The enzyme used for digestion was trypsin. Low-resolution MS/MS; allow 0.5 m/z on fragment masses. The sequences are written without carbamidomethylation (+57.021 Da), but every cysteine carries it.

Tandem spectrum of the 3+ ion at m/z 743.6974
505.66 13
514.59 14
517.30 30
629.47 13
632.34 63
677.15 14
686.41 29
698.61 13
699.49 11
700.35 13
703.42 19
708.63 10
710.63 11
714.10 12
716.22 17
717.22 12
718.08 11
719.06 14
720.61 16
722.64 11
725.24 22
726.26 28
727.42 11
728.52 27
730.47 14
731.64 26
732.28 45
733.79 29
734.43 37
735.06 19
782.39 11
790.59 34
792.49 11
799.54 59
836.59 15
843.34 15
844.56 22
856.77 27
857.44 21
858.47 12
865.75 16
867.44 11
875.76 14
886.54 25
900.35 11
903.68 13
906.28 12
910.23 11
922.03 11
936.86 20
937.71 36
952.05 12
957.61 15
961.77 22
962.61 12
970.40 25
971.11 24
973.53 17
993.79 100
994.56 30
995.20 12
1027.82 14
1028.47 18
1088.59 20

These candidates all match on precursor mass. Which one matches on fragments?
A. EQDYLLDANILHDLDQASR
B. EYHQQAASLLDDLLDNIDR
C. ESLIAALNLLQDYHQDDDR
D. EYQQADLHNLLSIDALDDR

Candidate B. b and y ions matched: 4 for A, 14 for B, 5 for C and 4 for D.

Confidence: 99%
Interpreted peaks:
y4 517.30
y5 632.34
b5 or b12 2+ 686.41
b14-H2O 2+ 790.59
b14 2+ 799.54
y15 2+ 836.59
y8 973.53
b9 or b18 2+ 1028.47
y9 1088.59